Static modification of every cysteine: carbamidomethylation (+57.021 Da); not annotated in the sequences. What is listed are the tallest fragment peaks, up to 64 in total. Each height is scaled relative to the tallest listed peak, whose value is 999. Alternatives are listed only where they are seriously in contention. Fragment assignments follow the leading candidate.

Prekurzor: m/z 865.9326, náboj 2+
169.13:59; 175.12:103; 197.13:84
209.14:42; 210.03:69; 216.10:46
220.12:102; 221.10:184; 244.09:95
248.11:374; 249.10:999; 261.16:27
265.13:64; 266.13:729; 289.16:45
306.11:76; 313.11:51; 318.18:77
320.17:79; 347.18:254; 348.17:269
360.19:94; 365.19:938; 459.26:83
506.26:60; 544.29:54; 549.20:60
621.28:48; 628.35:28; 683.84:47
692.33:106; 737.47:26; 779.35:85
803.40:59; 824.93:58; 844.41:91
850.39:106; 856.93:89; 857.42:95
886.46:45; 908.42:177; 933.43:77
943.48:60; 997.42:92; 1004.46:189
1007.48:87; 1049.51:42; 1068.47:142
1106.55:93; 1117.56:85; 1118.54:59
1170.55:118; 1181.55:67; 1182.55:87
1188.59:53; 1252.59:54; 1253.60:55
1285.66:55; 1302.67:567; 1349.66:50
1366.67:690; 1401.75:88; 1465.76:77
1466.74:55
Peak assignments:
261.16: y2 +NK
318.18: y3 +G
908.42: y8
1007.48: y9 +V
1170.55: y10 +Y
1366.67: y12 +PV
683.84: y12^2
266.13: b2 +QH
365.19: b3 +V
628.35: y6-CH4SO
844.41: y8-CH4SO
943.48: y9-CH4SO
1106.55: y10-CH4SO
1252.59: y11-NH3
1302.67: y12-CH4SO
1401.75: y13-CH4SO
248.11: b2-H2O
249.10: b2-NH3
347.18: b3-H2O
348.17: b3-NH3
544.29: b5-NH3
856.93: prec-H2O^2
857.42: prec-NH3^2
169.13: internal VP-CO
197.13: internal VP
360.19: internal PVY
459.26: internal VPVY
1253.60: y11-NH3 iso1
ID: QHVPVYVSEQM[+15.9949]VGNK (confidence 99%)
Mods: oxidation on M11; Formula: C75H119N21O24S; Theoretical neutral mass: 1729.8458 Da; Error: +2.8 ppm; Share of listed intensity explained: 70%

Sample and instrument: enzyme=trypsin. Spectra were acquired on Q Exactive.